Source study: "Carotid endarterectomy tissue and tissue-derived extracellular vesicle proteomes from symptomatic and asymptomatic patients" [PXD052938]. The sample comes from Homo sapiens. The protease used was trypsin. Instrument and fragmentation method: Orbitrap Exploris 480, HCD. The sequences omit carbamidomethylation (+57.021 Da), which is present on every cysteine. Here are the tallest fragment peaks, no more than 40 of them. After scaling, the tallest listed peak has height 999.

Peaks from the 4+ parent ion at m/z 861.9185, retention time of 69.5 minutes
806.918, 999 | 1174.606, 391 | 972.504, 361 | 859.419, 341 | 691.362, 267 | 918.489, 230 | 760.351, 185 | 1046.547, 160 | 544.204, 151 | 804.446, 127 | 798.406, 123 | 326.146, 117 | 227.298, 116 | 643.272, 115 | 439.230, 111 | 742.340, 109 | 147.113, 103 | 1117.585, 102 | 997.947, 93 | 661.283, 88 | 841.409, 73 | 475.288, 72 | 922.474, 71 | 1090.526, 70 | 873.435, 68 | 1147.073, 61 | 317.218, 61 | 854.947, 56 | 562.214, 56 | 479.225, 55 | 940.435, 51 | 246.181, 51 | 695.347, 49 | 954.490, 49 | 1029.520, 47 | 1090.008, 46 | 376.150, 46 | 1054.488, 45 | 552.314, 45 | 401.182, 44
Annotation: 147.113 y1, 940.435 y17²⁺, 997.947 y18²⁺, 1054.488 y19²⁺, 1090.008 y20²⁺
Leading candidate: AAAANLCPGDVILAIDGFGTESM[+15.9949]THADAQDRIK
ID confidence: about even
Measured neutral mass: 3443.645 Da